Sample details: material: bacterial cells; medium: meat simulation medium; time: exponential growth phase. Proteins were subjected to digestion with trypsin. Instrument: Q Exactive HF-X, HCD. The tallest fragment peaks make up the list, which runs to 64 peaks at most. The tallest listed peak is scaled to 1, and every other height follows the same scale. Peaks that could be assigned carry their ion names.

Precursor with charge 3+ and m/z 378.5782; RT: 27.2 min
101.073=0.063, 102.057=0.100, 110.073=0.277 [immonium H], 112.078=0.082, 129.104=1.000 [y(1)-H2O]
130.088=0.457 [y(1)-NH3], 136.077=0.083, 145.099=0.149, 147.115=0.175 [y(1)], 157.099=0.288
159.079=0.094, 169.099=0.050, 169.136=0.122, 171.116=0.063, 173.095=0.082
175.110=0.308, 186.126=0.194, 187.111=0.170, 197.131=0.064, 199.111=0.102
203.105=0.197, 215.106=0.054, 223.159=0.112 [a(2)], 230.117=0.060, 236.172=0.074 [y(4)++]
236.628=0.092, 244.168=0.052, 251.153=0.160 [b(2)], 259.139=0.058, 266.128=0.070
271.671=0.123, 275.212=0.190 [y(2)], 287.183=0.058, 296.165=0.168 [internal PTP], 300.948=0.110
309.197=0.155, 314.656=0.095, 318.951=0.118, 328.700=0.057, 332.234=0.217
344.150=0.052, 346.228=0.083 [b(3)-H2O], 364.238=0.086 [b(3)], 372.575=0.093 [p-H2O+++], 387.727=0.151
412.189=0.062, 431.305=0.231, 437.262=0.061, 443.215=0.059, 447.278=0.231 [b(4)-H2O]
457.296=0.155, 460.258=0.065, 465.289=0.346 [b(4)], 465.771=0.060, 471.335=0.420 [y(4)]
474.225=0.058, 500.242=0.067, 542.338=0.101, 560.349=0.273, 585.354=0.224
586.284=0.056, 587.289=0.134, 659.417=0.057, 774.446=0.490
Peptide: HILTPTPVKK
Reliability: 99%
Could also be: none
PTMs: none
Molecular formula: C53H92N14O13
Calculated mass: 1132.6968 Da
Cleavages seen: 6 of 9
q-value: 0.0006
Precursor neutral mass: 1132.713 Da